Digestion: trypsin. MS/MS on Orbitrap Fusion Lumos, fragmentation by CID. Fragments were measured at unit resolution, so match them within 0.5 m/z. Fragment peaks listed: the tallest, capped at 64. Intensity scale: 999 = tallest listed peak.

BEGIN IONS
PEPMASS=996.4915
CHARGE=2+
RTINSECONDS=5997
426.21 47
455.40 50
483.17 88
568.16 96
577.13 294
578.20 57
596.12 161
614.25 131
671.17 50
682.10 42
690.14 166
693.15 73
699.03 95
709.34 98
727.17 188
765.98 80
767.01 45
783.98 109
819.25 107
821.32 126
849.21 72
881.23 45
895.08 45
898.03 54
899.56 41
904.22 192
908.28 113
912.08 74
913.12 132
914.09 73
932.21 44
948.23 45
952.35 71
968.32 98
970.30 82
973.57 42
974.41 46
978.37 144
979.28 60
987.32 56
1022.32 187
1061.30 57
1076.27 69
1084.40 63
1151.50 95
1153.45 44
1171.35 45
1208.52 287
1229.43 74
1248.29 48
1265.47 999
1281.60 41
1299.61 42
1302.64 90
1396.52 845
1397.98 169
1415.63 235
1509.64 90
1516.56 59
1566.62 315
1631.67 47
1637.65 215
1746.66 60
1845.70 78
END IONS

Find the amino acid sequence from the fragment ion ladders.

Converting the precursor at m/z 996.4915 (2+) to neutral mass gives 1990.968 Da.

Series: y; read from: C-terminus; start: water plus a proton (19.018):
y? 577.13: +558.11 = a gap, left open
y? 690.14: +113.01 = L/I
y? 821.32: +131.18 = M
y? 908.28: +86.96 = S
y? 1022.32: +114.04 = N
y? 1151.50: +129.18 = E
y? 1208.52: +57.02 = G
y? 1265.47: +56.95 = G
y? 1396.52: +131.05 = M
y? 1509.64: +113.12 = L/I
y? 1566.62: +56.98 = G
y? 1637.65: +71.03 = A
What remains between the final y ion and the whole peptide (MH+)? 354.33 = a gap, left open

With a proton (1.007) as the starting point, the b ladder from the N-terminus reads:
b? 426.21: +425.20 = a gap, left open
b? 483.17: +56.96 = G
b? 596.12: +112.95 = L/I
b? 727.17: +131.05 = M
b? 970.30: +243.13 = a gap that may be D + K/Q, or E + N, or G + W, or R + S (this step gives no order)
b? 1084.40: +114.10 = N
b? 1171.35: +86.95 = S
b? 1302.64: +131.29 = M
b? 1415.63: +112.99 = L/I
b? 1516.56: +100.93 = T
b? 1631.67: +115.11 = D
b? 1746.66: +114.99 = D
b? 1845.70: +99.04 = V
Subtracting water and the last b ion from MH+: 128.27 = K/Q

Putting the steps together: (354.33 Da)AGLMGGENSMLTDDV(K/Q). This is not a full sequence. I and L are not distinguished.

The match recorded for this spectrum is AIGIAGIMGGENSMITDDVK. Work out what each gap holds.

354.33 Da is AIGI, whose residues add up to 354.227.
Total: 1990.970 Da calculated, 1990.968 Da from the precursor.

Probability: 99%
Peak identities:
mz,ion
426.21,b5
483.17,b6
568.16,a7
577.13,y5
596.12,b7
690.14,y6
699.03,y13²⁺
709.34,b8-H2O
727.17,b8
783.98,y15²⁺
819.25,y16²⁺
821.32,y7
904.22,y18²⁺
908.28,y8
952.35,b11-H2O
970.30,b11
987.32,parent-H2O²⁺
1022.32,y9
1084.40,b12
1151.50,y10
1153.45,b13-H2O
1171.35,b13
1208.52,y11
1265.47,y12
1302.64,b14
1396.52,y13
1415.63,b15
1509.64,y14
1516.56,b16
1566.62,y15
1631.67,b17
1637.65,y16
1746.66,b18
1845.70,b19